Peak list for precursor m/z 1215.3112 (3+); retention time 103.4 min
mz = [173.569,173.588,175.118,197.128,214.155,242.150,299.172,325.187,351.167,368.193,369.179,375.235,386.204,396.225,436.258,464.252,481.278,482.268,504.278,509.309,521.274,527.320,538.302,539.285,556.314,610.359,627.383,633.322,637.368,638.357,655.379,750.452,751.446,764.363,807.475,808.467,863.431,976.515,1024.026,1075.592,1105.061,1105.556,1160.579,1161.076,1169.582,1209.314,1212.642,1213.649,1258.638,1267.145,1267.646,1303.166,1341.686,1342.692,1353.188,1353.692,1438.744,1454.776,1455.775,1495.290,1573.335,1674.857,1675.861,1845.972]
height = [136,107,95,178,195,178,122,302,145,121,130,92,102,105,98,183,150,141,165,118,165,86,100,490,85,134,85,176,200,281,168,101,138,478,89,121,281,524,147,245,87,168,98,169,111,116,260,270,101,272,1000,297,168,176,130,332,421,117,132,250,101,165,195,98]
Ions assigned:
  175.118 y1
  375.235 y3
  504.278 y4
  633.322 y5
  764.363 y6
  863.431 y7
  976.515 y8
  1075.592 y9
  538.302 y9^2+
  1212.642 y10
  1341.686 y11
  1454.776 y12
  1674.857 y14
  1105.061 y20^2+
  1169.582 y21^2+
  1267.646 y23^2+
  1303.166 y24^2+
  1353.692 y25^2+
  1438.744 y27^2+
  1495.290 y28^2+
  1573.335 y30^2+
  242.150 b2
  299.172 b3
  386.204 b4
  556.314 b6
  655.379 b7
  1160.579 y21-18^2+
  1161.076 y21-17^2+
  1258.638 y23-18^2+
  368.193 b4-18
  369.179 b4-17
  481.278 b5-18
  482.268 b5-17
  539.285 b6-17
  637.368 b7-18
  638.357 b7-17
  750.452 b8-18
  751.446 b8-17
  807.475 b9-18
  808.467 b9-17
  214.155 a2
  627.383 a7
  1209.314 p-18^3+
  197.128 int(PV)
  1105.556 y20^2+ iso1
  1213.649 y10 iso1
  1342.692 y11 iso1
  1455.775 y12 iso1
  1675.861 y14 iso1
Likeliest peptide: QLGSLGVLGITAPVQ(deam)YGGSGLGYLEHVLVMEEISR
ID confidence: leaning, 75%
Precursor neutral mass: 3642.912 Da

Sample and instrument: Source species: Mus musculus. Sample conditions: material: lacrimal gland; strain: NOR/LtJ (NOD-derived); health: Sjögren's disease model (dry eye); time: 38 weeks of age; extract: urea lysate, S-Trap tryptic digest. For digestion, trypsin was used. Instrument: Orbitrap Fusion ETD; fragmentation: HCD.